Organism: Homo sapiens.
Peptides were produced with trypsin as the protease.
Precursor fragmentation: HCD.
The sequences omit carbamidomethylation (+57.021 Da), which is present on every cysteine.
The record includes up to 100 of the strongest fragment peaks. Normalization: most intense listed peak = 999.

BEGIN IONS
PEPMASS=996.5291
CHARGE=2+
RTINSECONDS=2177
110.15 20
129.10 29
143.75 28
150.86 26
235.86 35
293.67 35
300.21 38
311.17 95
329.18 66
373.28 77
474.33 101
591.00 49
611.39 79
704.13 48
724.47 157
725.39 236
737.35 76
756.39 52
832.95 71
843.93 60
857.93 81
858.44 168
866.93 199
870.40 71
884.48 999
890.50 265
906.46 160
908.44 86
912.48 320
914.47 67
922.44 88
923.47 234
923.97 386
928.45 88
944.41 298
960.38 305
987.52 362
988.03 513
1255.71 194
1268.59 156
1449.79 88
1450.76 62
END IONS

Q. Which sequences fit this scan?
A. VTQVDGHSSKNDIHTLLK [confident, 99%]

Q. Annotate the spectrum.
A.
* 988.03 = prec-NH3 2+
* 923.97 = b17 2+ M+1
* 987.52 = prec-H2O 2+
* 725.39 = y13 2+
* 923.47 = b17 2+
* 866.93 = b16 2+
* 1255.71 = y11
* 724.47 = y6
* 1268.59 = b12
* 474.33 = y4
* 311.17 = b3-H2O
* 1449.79 = y13
* 857.93 = b16-H2O 2+
* 611.39 = y5
* 373.28 = y3
* 737.35 = b7
* 914.47 = b17-H2O 2+
* 329.18 = b3
* 129.10 = y1-H2O

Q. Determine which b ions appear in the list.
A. b3, b7, b12, b16 and b17.

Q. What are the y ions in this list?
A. y3, y4, y5, y6, y11 and y13.

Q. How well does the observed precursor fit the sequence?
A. Error 0.0 ppm vs. calculated m/z 996.5291.